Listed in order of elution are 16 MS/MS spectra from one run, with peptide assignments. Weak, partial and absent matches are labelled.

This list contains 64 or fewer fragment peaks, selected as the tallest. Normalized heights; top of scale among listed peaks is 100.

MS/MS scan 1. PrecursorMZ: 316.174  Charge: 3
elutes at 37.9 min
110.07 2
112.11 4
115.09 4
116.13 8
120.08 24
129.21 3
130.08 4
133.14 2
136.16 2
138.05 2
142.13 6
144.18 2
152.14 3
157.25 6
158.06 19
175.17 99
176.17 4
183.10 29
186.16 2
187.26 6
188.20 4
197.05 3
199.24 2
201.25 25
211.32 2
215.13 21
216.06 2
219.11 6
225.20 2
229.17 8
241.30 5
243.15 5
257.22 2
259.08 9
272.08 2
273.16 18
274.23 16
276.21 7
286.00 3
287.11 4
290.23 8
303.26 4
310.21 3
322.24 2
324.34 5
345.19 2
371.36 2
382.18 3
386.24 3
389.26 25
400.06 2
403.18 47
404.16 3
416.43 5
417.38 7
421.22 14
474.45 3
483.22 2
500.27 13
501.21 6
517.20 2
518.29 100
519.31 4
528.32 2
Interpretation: no peptide assigned

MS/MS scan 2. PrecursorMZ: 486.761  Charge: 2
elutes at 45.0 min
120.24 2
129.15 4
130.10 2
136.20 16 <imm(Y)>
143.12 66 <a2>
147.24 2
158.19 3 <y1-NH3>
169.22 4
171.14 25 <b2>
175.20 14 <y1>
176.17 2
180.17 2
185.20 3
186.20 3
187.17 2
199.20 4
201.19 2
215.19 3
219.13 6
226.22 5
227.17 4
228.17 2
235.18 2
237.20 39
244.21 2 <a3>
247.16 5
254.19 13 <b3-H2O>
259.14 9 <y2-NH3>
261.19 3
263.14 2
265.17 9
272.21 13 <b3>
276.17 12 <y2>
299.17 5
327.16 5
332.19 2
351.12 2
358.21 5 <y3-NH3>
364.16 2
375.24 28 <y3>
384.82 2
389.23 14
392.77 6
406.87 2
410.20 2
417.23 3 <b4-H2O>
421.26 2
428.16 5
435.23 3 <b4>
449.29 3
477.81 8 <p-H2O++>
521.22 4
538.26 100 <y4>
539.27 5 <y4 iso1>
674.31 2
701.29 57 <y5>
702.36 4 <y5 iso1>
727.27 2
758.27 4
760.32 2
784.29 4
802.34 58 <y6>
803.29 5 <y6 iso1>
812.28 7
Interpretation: GLTYYVTR [0.99]
Formula: C45H69N11O13; Source protein: Uncharacterized protein (SPN3US_0037, G5DED0); Protein's organism: Salmonella phage

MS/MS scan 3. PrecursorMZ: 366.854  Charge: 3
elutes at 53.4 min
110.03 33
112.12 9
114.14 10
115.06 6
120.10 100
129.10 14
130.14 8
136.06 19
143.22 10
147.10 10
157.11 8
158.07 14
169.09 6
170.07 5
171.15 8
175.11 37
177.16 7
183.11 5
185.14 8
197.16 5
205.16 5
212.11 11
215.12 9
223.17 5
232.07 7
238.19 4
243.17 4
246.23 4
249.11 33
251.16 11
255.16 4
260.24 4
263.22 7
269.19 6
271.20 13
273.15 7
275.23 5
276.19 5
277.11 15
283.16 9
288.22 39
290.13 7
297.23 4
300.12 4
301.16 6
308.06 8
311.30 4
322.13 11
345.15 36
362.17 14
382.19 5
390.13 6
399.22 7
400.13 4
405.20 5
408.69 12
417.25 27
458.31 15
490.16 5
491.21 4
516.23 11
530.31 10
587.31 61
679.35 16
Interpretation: no reliable match

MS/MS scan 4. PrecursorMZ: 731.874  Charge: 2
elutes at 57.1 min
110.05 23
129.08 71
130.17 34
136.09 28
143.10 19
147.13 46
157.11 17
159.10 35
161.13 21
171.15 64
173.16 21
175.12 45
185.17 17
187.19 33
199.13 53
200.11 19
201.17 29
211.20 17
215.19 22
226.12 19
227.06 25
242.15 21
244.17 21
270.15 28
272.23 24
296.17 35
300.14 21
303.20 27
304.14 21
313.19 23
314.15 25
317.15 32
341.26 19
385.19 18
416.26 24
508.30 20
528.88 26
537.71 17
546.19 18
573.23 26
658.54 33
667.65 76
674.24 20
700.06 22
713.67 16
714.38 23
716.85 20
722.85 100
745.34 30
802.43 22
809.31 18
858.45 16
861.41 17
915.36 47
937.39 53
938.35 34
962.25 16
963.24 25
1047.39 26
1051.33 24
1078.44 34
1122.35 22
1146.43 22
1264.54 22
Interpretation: unassigned

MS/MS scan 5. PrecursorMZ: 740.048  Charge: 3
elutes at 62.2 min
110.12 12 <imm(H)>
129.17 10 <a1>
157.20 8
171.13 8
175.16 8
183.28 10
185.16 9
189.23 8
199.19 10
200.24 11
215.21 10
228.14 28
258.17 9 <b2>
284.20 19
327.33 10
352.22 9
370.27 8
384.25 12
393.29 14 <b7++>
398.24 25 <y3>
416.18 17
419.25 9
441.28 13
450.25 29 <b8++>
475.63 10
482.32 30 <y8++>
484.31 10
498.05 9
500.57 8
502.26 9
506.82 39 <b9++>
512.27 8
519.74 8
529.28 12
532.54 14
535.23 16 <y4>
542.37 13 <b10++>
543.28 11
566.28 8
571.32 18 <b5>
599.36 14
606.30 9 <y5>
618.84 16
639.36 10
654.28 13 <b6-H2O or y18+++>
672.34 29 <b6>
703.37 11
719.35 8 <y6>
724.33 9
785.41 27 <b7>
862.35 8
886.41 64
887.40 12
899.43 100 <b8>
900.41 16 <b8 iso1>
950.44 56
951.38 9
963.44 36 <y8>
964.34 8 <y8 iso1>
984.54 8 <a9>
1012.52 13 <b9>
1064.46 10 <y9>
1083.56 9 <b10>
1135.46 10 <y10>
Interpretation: RTPTDTLNLAATPM[+15.9949]LAHHIE [0.99]
Formula: C95H156N28O31S; Source protein: Putative virion structural protein 26 (SPN3US_0259, G5DF02); Protein's organism: Salmonella phage

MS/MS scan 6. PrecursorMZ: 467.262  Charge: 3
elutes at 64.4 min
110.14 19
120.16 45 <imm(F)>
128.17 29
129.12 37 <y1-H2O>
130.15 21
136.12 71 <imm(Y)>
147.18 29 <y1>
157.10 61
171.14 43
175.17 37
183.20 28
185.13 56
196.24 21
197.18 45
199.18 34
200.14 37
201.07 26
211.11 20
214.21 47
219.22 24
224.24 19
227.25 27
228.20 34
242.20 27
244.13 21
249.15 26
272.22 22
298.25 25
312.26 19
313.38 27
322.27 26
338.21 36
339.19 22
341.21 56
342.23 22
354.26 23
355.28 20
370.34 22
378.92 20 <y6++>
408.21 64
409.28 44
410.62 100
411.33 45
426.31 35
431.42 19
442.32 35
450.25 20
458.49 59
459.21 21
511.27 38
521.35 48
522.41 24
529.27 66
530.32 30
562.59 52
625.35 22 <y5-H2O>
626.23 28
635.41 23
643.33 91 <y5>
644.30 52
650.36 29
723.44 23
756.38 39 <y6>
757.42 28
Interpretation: FRLGAVLYADFK [0.35]

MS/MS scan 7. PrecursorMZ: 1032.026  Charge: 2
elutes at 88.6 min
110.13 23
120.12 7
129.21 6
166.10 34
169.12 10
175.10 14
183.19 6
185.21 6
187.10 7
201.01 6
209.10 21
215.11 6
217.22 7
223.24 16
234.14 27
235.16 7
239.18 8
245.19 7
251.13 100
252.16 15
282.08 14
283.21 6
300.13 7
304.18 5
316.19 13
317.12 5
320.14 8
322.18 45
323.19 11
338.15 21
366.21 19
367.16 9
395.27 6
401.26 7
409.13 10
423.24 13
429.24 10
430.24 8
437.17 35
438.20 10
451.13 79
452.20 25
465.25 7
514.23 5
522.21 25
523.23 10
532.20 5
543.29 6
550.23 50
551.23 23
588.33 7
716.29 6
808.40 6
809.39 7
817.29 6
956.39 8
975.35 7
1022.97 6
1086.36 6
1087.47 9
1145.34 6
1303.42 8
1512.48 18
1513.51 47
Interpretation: not identified

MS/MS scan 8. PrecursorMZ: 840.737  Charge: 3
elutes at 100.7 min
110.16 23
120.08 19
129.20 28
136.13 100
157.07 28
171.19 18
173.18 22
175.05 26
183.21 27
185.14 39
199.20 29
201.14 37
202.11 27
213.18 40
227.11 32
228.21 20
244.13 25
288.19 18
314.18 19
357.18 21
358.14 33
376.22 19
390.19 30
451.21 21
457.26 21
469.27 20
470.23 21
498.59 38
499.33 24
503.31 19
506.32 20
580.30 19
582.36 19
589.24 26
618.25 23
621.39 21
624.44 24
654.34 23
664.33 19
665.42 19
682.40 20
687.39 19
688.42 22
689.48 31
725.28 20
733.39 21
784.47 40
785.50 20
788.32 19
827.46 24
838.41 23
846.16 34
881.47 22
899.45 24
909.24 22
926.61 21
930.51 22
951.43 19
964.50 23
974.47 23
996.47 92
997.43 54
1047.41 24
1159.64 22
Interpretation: no reliable match

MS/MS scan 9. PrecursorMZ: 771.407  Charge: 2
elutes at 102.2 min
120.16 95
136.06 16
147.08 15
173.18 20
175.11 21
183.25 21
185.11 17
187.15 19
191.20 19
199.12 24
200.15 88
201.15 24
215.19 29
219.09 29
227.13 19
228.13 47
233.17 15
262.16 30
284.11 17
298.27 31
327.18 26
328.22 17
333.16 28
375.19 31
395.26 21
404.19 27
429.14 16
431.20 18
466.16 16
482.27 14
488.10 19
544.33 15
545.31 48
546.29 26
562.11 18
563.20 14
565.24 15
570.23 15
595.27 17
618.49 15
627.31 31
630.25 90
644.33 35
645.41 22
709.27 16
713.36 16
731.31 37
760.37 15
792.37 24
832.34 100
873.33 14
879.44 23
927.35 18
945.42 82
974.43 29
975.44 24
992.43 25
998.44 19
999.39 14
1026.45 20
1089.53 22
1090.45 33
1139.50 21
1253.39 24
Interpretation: unassigned

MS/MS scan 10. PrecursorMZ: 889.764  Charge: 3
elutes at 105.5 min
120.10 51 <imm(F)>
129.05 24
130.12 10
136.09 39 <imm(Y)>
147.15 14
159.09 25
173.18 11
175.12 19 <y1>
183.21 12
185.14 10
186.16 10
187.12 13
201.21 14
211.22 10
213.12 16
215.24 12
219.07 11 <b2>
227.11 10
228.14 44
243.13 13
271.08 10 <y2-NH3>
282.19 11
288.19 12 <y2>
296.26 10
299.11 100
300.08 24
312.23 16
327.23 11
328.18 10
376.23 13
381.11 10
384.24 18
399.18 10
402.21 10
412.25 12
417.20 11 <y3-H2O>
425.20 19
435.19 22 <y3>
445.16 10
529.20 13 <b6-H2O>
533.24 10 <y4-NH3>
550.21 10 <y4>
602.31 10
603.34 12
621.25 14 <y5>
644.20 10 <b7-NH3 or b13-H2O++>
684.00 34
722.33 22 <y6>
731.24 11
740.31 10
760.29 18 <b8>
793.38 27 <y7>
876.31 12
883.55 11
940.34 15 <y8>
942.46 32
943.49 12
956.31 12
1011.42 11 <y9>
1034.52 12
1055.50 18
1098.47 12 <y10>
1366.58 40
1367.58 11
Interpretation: FATAGVNVPDSVFYTSAM[+15.9949]ATADFLR [0.99]
Formula: C120H179N29O38S

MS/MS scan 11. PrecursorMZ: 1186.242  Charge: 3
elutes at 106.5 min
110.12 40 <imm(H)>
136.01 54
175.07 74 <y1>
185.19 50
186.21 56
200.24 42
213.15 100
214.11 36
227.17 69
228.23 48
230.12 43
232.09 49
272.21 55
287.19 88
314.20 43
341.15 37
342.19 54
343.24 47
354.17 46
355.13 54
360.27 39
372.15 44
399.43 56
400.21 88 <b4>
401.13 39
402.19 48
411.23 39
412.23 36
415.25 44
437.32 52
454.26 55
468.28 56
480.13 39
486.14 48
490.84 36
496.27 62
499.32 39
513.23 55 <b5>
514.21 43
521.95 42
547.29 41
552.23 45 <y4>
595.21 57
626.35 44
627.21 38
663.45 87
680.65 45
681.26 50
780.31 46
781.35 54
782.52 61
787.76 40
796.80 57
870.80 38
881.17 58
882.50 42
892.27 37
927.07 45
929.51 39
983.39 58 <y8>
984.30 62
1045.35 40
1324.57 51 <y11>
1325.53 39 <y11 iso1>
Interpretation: GDNLIVLTPSDHMLVPDFPGLPEDGC[+57.0215]TITFER isolated at M+1 [0.75]

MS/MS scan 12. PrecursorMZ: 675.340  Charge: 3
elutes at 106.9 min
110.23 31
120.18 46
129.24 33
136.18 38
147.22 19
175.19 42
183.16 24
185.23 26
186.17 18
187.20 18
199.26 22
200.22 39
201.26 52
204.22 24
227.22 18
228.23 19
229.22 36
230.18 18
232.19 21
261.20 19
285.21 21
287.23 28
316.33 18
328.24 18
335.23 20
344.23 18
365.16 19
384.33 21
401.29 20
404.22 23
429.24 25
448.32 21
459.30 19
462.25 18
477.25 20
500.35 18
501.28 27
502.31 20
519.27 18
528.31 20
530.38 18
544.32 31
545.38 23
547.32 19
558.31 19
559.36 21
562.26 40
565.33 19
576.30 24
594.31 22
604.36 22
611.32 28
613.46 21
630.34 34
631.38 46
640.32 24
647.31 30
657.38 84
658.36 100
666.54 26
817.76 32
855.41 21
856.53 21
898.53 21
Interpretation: no reliable match

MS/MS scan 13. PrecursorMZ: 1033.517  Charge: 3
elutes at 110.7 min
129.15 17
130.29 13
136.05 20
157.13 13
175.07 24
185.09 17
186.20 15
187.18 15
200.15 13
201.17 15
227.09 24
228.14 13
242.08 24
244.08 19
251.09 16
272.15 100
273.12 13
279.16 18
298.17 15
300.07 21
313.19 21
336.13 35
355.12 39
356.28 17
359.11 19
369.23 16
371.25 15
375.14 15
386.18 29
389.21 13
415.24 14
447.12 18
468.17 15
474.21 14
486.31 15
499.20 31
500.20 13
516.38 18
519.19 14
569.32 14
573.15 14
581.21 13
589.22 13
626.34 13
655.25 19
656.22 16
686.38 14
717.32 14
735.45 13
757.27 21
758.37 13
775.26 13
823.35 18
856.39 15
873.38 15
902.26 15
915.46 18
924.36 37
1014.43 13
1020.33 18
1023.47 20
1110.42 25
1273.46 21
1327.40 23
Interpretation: none found

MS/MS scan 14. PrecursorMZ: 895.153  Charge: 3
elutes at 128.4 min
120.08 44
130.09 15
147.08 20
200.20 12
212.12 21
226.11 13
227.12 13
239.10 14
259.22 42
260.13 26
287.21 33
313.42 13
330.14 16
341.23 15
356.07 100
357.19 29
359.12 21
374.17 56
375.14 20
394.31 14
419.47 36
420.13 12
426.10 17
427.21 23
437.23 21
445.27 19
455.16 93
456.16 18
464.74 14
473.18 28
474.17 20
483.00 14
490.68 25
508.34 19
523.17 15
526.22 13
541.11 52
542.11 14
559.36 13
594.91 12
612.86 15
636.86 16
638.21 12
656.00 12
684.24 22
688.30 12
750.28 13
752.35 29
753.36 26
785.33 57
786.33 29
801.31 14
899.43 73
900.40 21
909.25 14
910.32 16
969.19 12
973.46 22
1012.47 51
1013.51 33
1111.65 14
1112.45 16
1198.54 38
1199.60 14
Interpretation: no reliable match

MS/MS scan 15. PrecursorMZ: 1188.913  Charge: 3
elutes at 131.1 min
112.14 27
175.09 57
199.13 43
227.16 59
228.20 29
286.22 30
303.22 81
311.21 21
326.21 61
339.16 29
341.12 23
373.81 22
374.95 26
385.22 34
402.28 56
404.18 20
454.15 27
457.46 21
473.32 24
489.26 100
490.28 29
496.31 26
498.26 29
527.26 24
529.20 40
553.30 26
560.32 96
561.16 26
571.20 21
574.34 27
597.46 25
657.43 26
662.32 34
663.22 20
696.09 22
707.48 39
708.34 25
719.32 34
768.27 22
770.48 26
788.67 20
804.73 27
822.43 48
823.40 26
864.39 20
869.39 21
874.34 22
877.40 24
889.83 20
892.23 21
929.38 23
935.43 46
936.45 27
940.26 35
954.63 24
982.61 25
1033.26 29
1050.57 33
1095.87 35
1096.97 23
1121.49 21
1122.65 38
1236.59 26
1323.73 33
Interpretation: no peptide assigned

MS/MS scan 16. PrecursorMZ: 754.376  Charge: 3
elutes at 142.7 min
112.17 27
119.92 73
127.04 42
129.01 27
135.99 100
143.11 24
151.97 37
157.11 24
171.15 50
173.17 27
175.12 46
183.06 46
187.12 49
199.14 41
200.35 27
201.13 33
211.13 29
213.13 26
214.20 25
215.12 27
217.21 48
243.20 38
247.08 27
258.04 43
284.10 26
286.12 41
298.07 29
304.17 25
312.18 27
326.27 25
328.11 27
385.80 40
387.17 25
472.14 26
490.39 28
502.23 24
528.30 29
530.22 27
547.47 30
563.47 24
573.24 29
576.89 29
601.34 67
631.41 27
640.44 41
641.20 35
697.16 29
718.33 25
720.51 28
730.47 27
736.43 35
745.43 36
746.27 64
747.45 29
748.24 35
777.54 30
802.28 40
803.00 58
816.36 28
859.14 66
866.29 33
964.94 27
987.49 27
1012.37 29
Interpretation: unassigned

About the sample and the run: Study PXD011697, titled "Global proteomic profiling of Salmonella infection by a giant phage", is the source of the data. Species sampled: Salmonella phage SPN3US. Sample conditions: material: cells; medium: M9CA medium with glucose. Enzymatic digestion was performed using trypsin. Data were collected on Orbitrap Fusion Lumos. Fragments were measured at unit resolution, so match them within 0.5 m/z.